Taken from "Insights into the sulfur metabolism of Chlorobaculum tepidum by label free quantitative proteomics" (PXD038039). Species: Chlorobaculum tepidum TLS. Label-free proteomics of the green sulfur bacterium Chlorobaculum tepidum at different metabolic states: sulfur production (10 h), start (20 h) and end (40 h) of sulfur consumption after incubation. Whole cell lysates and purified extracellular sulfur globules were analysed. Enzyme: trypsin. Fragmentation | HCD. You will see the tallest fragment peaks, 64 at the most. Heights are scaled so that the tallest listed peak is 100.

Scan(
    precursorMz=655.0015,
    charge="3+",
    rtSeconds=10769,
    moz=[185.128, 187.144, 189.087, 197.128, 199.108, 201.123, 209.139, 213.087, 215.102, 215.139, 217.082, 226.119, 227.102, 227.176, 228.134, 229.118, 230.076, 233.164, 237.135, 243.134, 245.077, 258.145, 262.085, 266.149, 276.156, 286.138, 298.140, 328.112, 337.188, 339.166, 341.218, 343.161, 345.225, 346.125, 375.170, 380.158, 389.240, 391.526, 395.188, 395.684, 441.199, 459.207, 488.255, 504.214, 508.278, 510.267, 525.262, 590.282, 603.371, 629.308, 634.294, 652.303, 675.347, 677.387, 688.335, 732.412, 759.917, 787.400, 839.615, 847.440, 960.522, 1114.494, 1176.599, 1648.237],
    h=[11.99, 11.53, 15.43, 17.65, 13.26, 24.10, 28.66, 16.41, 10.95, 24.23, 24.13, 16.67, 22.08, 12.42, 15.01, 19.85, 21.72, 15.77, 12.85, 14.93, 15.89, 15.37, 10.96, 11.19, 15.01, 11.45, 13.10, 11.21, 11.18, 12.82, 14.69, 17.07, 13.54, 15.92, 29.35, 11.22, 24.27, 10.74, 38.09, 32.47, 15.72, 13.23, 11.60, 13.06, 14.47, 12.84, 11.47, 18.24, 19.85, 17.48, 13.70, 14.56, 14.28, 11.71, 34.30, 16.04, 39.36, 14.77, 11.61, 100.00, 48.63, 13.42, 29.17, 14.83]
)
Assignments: 276.156 y2, 389.240 y3, 603.371 y5, 732.412 y6, 847.440 y7, 960.522 y8, 1176.599 y10, 228.134 b2, 375.170 b3, 488.255 b4, 688.335 b6, 787.400 b7, 258.145 y2-H2O, 328.112 int. DET-H2O, 346.125 int. DET, 459.207 int. LDET, 504.214 int. NM[+15.9949]LE
Interpretation: INM[+15.9949]LEAVSELDETLLEK
ID confidence: almost certain, 99%
Runners-up: none in contention
Mods: oxidation on M3
Molecular formula: C84H143N19O32S
Monoisotopic mass: 1961.9867 Da
Mass error: -2.1 ppm
Backbone bonds with an ion: 11 of 16
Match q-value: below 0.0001
Protein: Elongation factor G (fusA-1, Q8KAG9)
Protein positions: 221-237
Order not shown by the fragments: I1-N2, E5-A6, S8-E9, T13-L14, E16-K17